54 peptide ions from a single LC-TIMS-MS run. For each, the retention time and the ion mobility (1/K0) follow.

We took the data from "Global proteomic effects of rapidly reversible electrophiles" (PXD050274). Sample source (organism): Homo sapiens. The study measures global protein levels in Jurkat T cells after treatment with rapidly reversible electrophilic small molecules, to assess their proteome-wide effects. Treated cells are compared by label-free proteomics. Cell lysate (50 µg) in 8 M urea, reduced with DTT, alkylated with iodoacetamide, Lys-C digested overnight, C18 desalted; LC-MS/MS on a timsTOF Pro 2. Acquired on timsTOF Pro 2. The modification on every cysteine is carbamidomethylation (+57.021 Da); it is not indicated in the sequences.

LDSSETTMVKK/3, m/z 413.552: 17.3 min, 1/K0 0.726
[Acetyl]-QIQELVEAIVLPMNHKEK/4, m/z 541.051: 40.4 min, 1/K0 0.780
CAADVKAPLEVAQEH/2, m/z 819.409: 25.7 min, 1/K0 1.070
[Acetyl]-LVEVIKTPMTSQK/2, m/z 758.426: 39.1 min, 1/K0 1.060
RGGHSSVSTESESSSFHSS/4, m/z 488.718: 14.7 min, 1/K0 0.835
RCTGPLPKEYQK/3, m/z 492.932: 16.6 min, 1/K0 0.850
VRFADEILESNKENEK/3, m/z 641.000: 26.7 min, 1/K0 0.913
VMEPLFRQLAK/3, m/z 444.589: 32.6 min, 1/K0 0.757
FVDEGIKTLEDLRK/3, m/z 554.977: 32.0 min, 1/K0 0.839
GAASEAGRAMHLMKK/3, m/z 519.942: 20.0 min, 1/K0 0.826
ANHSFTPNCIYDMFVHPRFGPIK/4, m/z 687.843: 41.0 min, 1/K0 0.933
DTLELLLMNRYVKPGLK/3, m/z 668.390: 39.9 min, 1/K0 0.917
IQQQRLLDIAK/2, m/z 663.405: 26.6 min, 1/K0 1.013
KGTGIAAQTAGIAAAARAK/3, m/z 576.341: 23.4 min, 1/K0 0.931
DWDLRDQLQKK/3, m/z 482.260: 27.6 min, 1/K0 0.751
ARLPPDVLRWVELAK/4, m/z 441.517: 40.0 min, 1/K0 0.791
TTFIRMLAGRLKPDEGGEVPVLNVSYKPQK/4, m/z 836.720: 36.9 min, 1/K0 1.070
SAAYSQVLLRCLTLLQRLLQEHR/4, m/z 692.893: 49.6 min, 1/K0 0.889
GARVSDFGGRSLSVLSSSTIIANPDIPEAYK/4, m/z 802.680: 38.4 min, 1/K0 1.062
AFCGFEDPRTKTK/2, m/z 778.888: 22.6 min, 1/K0 1.063
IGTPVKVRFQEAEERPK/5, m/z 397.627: 22.5 min, 1/K0 0.762
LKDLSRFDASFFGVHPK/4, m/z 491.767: 32.8 min, 1/K0 0.803
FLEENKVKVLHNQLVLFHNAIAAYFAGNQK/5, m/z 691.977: 45.6 min, 1/K0 0.942
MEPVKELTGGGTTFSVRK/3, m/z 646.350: 27.5 min, 1/K0 0.934
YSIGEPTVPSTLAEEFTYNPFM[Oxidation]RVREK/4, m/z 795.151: 42.2 min, 1/K0 0.952
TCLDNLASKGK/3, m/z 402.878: 19.7 min, 1/K0 0.716
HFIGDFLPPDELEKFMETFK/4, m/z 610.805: 50.3 min, 1/K0 0.838
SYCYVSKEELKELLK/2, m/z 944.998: 32.7 min, 1/K0 1.215
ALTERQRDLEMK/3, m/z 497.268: 18.2 min, 1/K0 0.785
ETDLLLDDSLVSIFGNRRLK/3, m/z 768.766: 44.8 min, 1/K0 0.978
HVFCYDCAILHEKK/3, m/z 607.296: 24.7 min, 1/K0 0.905
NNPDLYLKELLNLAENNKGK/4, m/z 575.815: 42.6 min, 1/K0 0.830
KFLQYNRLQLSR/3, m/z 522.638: 26.4 min, 1/K0 0.814
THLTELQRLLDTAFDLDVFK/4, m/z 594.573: 53.2 min, 1/K0 0.834
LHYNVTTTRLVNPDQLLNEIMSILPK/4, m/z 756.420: 56.5 min, 1/K0 0.972
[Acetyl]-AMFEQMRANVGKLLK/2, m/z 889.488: 45.3 min, 1/K0 1.178
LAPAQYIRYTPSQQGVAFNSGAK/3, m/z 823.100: 31.9 min, 1/K0 1.016
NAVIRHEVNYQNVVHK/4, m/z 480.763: 20.1 min, 1/K0 0.793
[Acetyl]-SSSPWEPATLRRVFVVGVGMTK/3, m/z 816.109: 44.0 min, 1/K0 0.982
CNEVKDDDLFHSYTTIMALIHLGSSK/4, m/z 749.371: 47.8 min, 1/K0 0.960
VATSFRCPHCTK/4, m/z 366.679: 15.8 min, 1/K0 0.718
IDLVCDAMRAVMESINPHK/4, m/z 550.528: 49.8 min, 1/K0 0.837
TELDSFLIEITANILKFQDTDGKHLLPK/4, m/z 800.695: 55.9 min, 1/K0 1.029
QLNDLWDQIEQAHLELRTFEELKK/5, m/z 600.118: 44.3 min, 1/K0 0.825
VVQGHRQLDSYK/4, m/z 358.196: 15.0 min, 1/K0 0.725
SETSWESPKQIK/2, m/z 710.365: 21.4 min, 1/K0 0.987
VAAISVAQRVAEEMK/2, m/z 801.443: 35.0 min, 1/K0 1.129
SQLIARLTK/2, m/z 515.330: 23.6 min, 1/K0 0.880
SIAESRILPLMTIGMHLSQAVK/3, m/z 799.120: 44.5 min, 1/K0 1.080
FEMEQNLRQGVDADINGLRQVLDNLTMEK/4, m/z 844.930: 51.1 min, 1/K0 1.031
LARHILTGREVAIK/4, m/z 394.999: 20.5 min, 1/K0 0.758
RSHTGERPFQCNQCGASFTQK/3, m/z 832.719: 18.4 min, 1/K0 0.942
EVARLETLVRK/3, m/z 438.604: 23.5 min, 1/K0 0.748
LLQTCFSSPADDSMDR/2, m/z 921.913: 31.1 min, 1/K0 1.103